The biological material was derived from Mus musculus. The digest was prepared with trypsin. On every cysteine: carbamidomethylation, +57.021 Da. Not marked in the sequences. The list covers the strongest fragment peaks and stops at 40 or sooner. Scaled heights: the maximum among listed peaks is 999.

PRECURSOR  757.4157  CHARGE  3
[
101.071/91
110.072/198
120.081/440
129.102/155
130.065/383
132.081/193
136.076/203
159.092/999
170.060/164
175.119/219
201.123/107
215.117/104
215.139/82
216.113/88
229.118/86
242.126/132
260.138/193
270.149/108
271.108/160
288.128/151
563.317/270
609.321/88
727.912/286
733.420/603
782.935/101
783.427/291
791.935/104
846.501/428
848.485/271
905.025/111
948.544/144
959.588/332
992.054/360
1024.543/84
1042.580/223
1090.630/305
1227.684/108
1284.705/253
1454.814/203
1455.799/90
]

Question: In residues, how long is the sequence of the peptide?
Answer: It contains 21 residues.

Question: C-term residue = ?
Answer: Arginine, symbol R.

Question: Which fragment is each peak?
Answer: {"175.12": "y1", "563.32": "y5", "733.42": "y7", "846.50": "y8", "959.59": "y9", "1090.63": "y10", "1227.68": "y11", "1284.71": "y12", "1454.81": "y14", "727.91": "y14(2+)", "791.94": "y15(2+)", "848.49": "y16(2+)", "905.03": "y17(2+)", "948.54": "y18(2+)", "992.05": "y19(2+)", "1042.58": "y20(2+)", "782.94": "y15-H2O(2+)", "783.43": "y15-NH3(2+)", "260.14": "a2", "201.12": "internal SL", "215.14": "internal TL", "101.07": "imm Q", "110.07": "imm H", "159.09": "imm W"}

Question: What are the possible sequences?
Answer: WTSSLLQGLGHMLLGISSTLR
P(correct): 0.99

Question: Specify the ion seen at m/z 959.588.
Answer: m/z 959.588 is due to y9, that is, the last 9 residues (LLGISSTLR), charge 1+.